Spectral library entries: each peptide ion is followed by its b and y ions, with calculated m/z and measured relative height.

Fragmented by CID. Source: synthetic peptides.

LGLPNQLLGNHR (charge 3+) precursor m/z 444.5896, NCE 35
171.113; 3.4 = b_2 | 175.119; 0.3 = y_1 | 213.614; 0.3 = y_3²⁺ |
242.125; 0.6 = y_4²⁺ | 284.197; 10.3 = b_3 | 298.667; 1.5 = y_5²⁺ |
312.178; 1.3 = y_2 | 355.209; 1.3 = y_6²⁺ | 381.250; 0.3 = b_4 |
419.238; 0.3 = y_7²⁺ | 426.221; 2.0 = y_3 | 476.260; 2.0 = y_8²⁺ |
483.242; 5.7 = y_4 | 495.293; 0.1 = b_5 | 524.786; 100.0 = y_9²⁺ |
579.325; 0.3 = b_11²⁺ | 581.328; 24.8 = y_10²⁺ | 596.326; 3.9 = y_5 |
609.839; 60.3 = y_11²⁺ | 623.351; 2.8 = b_6 | 709.410; 0.8 = y_6 |
736.435; 2.6 = b_7 | 837.469; 0.1 = y_7 | 849.519; 0.1 = b_8 |
906.541; 0.1 = b_9

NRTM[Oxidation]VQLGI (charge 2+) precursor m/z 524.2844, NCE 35
189.123; 21.1 = y_2 | 260.121; 0.1 = b_4²⁺ | 271.151; 7.2 = b_2 |
302.207; 34.2 = y_3 | 309.655; 0.9 = b_5²⁺ | 372.199; 2.2 = b_3 |
373.684; 8.4 = b_6²⁺ | 430.226; 100.0 = b_7²⁺ | 430.266; 100.0 = y_4 |
458.737; 89.5 = b_8²⁺ | 467.263; 1.3 = y_8²⁺ | 519.234; 1.0 = b_4 |
529.334; 0.9 = y_5 | 618.303; 28.0 = b_5 | 676.370; 1.3 = y_6 |
746.361; 68.8 = b_6 | 777.417; 9.8 = y_7 | 859.445; 57.5 = b_7 |
916.467; 18.2 = b_8 | 933.519; 0.1 = y_8

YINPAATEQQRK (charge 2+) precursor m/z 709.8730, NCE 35
277.155; 15.3 = b_2 | 303.214; 4.2 = y_2 | 391.198; 18.6 = b_3 |
395.214; 0.9 = y_6²⁺ | 430.733; 1.8 = y_7²⁺ | 431.272; 5.9 = y_3 |
466.251; 5.3 = y_8²⁺ | 488.250; 1.8 = b_4 | 514.778; 55.8 = y_9²⁺ |
559.287; 20.6 = b_5 | 559.331; 20.6 = y_4 | 571.799; 95.9 = y_10²⁺ |
628.341; 14.2 = y_11²⁺ | 630.325; 7.2 = b_6 | 636.820; 3.7 = b_11²⁺ |
688.374; 18.0 = y_5 | 731.372; 1.5 = b_7 | 789.421; 34.2 = y_6 |
860.415; 30.8 = b_8 | 860.458; 30.8 = y_7 | 931.496; 9.4 = y_8 |
988.473; 1.4 = b_9 | 1028.548; 100.0 = y_9 | 1116.532; 1.5 = b_10 |
1142.591; 21.2 = y_10 | 1255.675; 0.4 = y_11 | 1272.633; 3.2 = b_11